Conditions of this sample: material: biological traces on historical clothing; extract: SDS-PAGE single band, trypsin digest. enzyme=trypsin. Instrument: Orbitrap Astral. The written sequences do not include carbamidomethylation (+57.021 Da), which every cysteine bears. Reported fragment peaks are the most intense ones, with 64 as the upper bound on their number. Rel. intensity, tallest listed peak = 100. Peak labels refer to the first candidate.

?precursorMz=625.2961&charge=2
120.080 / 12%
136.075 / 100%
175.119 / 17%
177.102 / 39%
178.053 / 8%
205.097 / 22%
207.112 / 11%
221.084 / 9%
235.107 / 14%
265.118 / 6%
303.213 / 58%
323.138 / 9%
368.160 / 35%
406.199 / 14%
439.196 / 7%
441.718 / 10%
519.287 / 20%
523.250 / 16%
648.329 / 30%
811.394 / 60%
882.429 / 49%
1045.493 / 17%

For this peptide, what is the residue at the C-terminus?
Arginine, R.

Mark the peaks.
120.080	F immonium
136.075	Y immonium
175.119	y1
177.102	a2
205.097	b2
207.112	YA-28 internal
235.107	YA internal
303.213	y2
368.160	b3
406.199	y6^2
439.196	b4
441.718	y7^2
519.287	y4
523.250	y8^2
648.329	y5
811.394	y6
882.429	y7
1045.493	y8

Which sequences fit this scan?
GFYAYETDKR (firm, 99%)

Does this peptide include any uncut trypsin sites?
Count: 1. Location: after K9.

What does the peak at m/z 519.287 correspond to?
The peak at m/z 519.287 belongs to y4, i.e. the last 4 residues (TDKR), charge 1+.

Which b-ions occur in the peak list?
b2, b3 and b4.